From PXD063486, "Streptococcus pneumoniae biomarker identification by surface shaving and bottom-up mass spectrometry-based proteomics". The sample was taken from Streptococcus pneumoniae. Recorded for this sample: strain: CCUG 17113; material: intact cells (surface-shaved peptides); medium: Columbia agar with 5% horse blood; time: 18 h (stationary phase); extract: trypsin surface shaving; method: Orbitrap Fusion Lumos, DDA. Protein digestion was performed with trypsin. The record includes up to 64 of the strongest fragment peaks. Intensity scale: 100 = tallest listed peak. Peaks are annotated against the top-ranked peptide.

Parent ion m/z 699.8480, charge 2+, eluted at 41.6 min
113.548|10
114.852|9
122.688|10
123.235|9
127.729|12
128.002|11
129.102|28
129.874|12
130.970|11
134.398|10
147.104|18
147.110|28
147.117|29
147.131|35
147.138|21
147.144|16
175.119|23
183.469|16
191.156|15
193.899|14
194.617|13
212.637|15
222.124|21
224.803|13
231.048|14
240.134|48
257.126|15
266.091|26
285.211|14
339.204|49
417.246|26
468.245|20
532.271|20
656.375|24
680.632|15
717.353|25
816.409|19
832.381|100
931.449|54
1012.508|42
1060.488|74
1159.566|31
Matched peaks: {"175.119": "y1", "222.124": "b2-18", "240.134": "b2", "339.204": "b3", "417.246": "y3", "468.245": "b4", "532.271": "y4", "717.353": "y6", "832.381": "y7", "931.449": "y8", "1060.488": "y9", "1159.566": "y10"}
Match: [Gln->pyro-Glu]-QKVEVDNADIER
How sure: 0.99
Modified residues: cyclisation to pyroglutamate on the N-terminus
Elemental formula: C58H95N17O23
Monoisotopic mass: 1397.6787 Da
Precursor error: +2.0 ppm
Matched intensity: 48%
Bonds covered: 8 of 11
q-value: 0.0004
Taxon: Streptococcus pneumoniae
Precursor neutral mass: 1397.681 Da
Order not shown by the fragments: Q1-K2, N7-A8, I10-E11